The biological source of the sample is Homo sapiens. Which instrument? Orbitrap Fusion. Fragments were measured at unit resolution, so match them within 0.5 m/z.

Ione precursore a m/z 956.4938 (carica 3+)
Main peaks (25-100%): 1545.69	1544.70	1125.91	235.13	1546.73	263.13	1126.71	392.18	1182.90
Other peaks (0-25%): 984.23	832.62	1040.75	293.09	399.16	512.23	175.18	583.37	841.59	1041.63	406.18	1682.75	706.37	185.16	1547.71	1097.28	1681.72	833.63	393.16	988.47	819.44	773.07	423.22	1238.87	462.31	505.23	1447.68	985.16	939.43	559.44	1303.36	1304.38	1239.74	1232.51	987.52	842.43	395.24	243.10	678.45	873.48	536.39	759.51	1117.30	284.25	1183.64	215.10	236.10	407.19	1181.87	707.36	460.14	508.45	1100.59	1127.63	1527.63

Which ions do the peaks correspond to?
185.16: y1 +R(+10)
559.44: y4 +NLF
759.51: y6 +AE
873.48: y7 +N
987.52: y8 +N
1100.59: y9 +I
1447.68: y12 +SEM
1544.70: y13 +P
773.07: y13^2+
1681.72: y14 +H
841.59: y14^2+
984.23: y17^2+ +GEV
1040.75: y18^2+ +L
1097.28: y19^2+ +L
1125.91: y20^2+ +G
1238.87: y22^2+ +LL
1303.36: y23^2+ +E
263.13: b2 +VY
392.18: b3 +E
505.23: b4 +L
832.62: y14-H2O^2+
235.13: a2
393.16: b3 isotope
1545.69: y13 isotope
1682.75: y14 isotope

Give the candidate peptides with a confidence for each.
VYELLGLLGEVHPSEMINNAENLFR(+10) (0.99)

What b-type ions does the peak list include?
b2, b3 and b4.